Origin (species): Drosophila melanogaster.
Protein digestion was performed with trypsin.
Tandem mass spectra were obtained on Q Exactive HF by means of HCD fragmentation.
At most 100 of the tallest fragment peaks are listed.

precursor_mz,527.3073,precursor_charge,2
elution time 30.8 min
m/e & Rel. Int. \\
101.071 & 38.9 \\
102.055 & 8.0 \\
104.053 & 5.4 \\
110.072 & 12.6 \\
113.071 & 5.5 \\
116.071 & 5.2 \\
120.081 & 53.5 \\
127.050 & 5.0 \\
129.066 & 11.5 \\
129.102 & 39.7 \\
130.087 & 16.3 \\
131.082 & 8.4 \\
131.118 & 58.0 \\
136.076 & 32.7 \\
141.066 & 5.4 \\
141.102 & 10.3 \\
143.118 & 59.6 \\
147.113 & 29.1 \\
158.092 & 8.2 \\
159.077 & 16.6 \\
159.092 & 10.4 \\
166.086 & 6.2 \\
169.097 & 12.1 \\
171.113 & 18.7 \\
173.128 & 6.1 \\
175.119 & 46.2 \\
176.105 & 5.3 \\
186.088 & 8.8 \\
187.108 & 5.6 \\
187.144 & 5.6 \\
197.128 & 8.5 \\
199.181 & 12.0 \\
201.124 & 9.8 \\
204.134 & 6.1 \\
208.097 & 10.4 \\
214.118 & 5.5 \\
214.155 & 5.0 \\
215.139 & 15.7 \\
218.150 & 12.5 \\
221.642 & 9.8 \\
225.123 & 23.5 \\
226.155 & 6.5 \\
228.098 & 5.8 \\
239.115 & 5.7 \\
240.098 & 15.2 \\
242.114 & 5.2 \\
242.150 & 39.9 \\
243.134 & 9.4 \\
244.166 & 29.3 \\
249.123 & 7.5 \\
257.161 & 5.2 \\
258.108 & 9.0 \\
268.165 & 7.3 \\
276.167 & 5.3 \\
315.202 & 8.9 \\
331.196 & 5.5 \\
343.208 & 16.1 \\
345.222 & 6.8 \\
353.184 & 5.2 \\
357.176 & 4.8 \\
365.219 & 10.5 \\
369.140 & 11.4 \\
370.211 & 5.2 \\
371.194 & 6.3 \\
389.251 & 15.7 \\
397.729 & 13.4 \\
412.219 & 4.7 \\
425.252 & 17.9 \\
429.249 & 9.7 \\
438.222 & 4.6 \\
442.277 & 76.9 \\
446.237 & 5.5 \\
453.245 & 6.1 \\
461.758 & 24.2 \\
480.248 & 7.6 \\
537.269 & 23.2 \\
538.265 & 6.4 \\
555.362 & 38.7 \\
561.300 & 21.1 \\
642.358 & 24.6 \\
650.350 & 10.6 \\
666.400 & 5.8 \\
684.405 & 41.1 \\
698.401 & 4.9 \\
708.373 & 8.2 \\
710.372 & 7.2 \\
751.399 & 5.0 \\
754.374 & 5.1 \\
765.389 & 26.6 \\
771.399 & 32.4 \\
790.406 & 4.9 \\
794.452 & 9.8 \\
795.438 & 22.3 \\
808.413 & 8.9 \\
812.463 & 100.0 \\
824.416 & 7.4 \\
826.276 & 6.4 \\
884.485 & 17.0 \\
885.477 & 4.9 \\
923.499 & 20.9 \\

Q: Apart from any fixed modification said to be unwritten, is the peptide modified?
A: None to report.

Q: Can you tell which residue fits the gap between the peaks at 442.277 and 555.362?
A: They sit 113.085 apart, and that matches leucine or isoleucine (L/I) (residue mass 113.084).

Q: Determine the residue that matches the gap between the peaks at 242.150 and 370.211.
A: The step is 128.061; glutamine (Q) has residue mass 128.059 and matches it.

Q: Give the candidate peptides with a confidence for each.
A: LQQELPAVR
P(correct): 99%
Close rivals: nothing close

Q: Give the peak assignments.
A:
- 101.071: immonium Q
- 102.055: immonium E
- 158.092: y_1-NH3
- 175.119: y_1
- 214.155: a_2
- 221.642: y_4++
- 225.123: b_2-NH3
- 242.150: b_2
- 257.161: y_2-NH3
- 268.165: int PAV
- 345.222: y_3
- 353.184: b_3-NH3
- 370.211: b_3
- 371.194: int QEL
- 397.729: y_7-H2O++
- 425.252: y_4-NH3
- 442.277: y_4
- 461.758: y_8-H2O++
- 555.362: y_5
- 684.405: y_6
- 794.452: y_7-H2O
- 795.438: y_7-NH3
- 812.463: y_7
- 923.499: y_8-NH3

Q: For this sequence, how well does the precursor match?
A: Expected m/z 527.3062; deviation +2.1 ppm.

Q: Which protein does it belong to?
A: T-complex protein 1 subunit epsilon (CCT5, Q7KKI0), residues 316 to 324; the same sequence is also encoded elsewhere (other genes: 1).